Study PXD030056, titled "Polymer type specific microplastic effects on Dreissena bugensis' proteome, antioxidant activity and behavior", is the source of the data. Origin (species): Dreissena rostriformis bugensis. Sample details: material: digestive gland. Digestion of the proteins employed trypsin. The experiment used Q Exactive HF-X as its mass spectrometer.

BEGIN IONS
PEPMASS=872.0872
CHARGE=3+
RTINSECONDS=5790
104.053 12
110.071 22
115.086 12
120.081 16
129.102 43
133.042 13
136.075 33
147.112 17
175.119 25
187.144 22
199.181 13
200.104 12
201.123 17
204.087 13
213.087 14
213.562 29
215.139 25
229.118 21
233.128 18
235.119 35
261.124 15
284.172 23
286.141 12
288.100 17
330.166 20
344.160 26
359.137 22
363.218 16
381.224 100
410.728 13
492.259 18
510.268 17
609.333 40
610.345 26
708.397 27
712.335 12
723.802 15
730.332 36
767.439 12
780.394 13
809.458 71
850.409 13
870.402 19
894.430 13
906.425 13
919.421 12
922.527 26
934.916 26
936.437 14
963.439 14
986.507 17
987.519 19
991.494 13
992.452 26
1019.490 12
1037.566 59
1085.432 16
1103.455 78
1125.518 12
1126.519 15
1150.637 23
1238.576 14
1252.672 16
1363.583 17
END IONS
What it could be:
1) GSNDDKIEEDPYTIDITVVEPHK: high
Mods: none
Elemental formula: C113H176N28O43
Calculated monoisotopic mass: 2613.2446 Da
Matched intensity: 61%
Bonds covered: 13 of 22
Source protein: Sorting nexin-2 (DPMN_100729, A0A9D4LGF3)
Position in protein: 128-150
Stretches of unproven order: G1-I7, E8-D10, P11-Y12
Assigned peaks:
* 110.071 = H immonium
* 129.102 = y1-H2O
* 136.075 = Y immonium
* 147.112 = y1
* 187.144 = internal TI-CO
* 201.123 = internal TV
* 213.087 = internal DP
* 215.139 = internal TI
* 229.118 = internal ID
* 233.128 = internal PY-CO
* 235.119 = internal PH
* 261.124 = internal PY
* 284.172 = y2
* 330.166 = internal TID
* 381.224 = y3
* 492.259 = y4-H2O
* 510.268 = y4
* 609.333 = y5
* 708.397 = y6
* 712.335 = b7-H2O
* 723.802 = b13-H2O++
* 730.332 = b7
* 809.458 = y7
* 922.527 = y8
* 1037.566 = y9
* 1085.432 = b10-H2O
* 1103.455 = b10
* 1150.637 = y10
* 1363.583 = b12